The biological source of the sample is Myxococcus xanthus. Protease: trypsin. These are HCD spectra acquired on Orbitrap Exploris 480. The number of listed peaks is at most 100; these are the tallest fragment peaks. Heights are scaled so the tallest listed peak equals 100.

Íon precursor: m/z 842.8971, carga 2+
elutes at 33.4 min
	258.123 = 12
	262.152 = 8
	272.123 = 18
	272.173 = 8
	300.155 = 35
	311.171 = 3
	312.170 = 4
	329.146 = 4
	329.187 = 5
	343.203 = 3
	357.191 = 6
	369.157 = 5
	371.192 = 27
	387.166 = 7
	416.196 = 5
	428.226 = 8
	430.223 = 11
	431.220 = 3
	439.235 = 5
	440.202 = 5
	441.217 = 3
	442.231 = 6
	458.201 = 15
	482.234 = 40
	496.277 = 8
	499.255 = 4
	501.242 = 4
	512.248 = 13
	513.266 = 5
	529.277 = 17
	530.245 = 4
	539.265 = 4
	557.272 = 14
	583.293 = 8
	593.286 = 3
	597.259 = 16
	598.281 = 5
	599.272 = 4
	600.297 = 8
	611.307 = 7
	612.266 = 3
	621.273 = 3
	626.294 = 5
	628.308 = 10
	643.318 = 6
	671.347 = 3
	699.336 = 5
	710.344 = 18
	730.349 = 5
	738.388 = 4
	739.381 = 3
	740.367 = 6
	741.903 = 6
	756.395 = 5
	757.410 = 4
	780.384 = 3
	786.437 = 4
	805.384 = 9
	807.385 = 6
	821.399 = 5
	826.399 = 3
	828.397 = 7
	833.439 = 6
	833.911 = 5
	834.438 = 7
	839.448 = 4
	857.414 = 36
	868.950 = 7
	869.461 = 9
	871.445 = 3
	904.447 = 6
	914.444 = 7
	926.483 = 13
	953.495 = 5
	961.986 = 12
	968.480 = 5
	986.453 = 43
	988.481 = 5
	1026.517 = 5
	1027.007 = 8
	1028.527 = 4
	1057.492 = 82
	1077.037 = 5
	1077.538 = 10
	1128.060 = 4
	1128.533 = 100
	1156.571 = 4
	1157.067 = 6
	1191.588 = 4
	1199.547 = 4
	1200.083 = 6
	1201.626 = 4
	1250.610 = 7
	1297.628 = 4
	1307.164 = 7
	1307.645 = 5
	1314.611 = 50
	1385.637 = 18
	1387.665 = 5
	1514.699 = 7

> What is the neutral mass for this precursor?
(m/z − 1.00728) × 2 = 1683.780 Da.

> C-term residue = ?
Arginine (R).

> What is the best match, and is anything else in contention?
VAEAWAAEFLDGYSR, very likely, 90%

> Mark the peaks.
258.123 = internal AW, 262.152 = y2, 272.123 = internal AEA, 300.155 = b3, 369.157 = internal EAW-H2O, 371.192 = b4, 387.166 = internal EAW, 458.201 = internal AEAW, 482.234 = y4, 529.277 = a5, 539.265 = b5-H2O, 557.272 = b5, 597.259 = y5, 628.308 = b6, 671.347 = a7, 699.336 = b7, 710.344 = y6, 828.397 = b8, 857.414 = y7, 986.453 = y8, 1057.492 = y9, 1128.533 = y10, 1314.611 = y11, 1385.637 = y12, 1514.699 = y13

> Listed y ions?
y2, y4, y5, y6, y7, y8, y9, y10, y11, y12 and y13.

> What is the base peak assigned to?
The ion y10 accounts for m/z 1128.533: the last 10 residues (AAEFLDGYSR), charge 1+.

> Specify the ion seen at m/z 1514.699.
mz=1514.699; ion=y13; description=the last 13 residues (EAWAAEFLDGYSR), charge 1+

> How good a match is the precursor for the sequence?
A theoretical m/z of 842.9019 puts the error at -5.7 ppm.